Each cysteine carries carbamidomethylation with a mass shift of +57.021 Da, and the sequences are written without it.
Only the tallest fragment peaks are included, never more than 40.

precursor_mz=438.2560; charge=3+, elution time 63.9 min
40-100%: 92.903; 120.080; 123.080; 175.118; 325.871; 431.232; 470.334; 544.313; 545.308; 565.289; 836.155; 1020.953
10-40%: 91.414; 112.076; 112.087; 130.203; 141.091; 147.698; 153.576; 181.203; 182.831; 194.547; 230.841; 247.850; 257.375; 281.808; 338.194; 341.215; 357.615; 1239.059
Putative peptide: QVIVDTILQQR - 90%
Mods: none; Chemical formula: C57H101N17O18; Error: -3.7 ppm; Matched intensity: 24%; Bond coverage: 4 of 10; Source protein: Phosphodiesterase/alkaline phosphatase D (NITMOv2_0926, A0A0K2G8U6); Taxon: Nitrospira moscoviensis; Order not fixed by the main ion series: Q1-I3, V4-I7
Fragment annotation: y1 +R 175.118; y3 +QQ 431.232; y4 +L 544.313; b3 +QVI 341.215; R-17 immonium 112.087

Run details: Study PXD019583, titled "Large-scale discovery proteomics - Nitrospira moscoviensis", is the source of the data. The origin of the sample is Nitrospira moscoviensis. Sample conditions: run type: fraction series; strain: M-1; genome: NZ_CP011801.1; material: cells; medium: NOB mineral salts medium with nitrite; setting: membrane bioreactor, steady state; extract: soluble protein fraction, high pH reversed-phase fractionated; fraction: high pH fraction 5. Protease for the digest: trypsin. What were the spectra measured on? Q Exactive.